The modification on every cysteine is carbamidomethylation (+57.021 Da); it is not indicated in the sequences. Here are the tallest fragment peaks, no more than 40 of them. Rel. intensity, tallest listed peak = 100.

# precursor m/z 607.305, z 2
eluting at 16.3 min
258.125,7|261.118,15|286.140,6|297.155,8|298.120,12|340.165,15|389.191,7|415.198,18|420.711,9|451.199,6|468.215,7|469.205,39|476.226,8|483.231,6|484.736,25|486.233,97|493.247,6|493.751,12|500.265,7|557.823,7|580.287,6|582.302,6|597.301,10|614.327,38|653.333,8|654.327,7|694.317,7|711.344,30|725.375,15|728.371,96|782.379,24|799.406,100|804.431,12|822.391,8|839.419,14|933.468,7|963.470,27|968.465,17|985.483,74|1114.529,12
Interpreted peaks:
ion	m/z
y2 +NQ	261.118
y5 +KPQ	614.327
y7 +AN	799.406
y8 +W	985.483
y8++	493.247
y9 +E	1114.529
b3 +VEW	415.198
b4 +A	486.233
b6 +NK	728.371
y4-NH3	469.205
y5-NH3	597.301
y7-NH3	782.379
y8-NH3	968.465
y8-NH3++	484.736
b6-NH3	711.344
internal WA	258.125
internal PQN	340.165
internal WANK	500.265
Candidate: VEWANKPQNQ, almost certain, 99%
Modifications: none | Calculated monoisotopic mass: 1212.5887 Da | Explained intensity: 75% | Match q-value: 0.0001 | Neutral mass: 1212.595 Da | Stretches of unproven order: P7-Q8, N9-Q10

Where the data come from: The analysed material came from Adineta vaga. Recorded for this sample: material: whole animal soluble protein extract. Protease used: trypsin. The instrument was timsTOF Pro.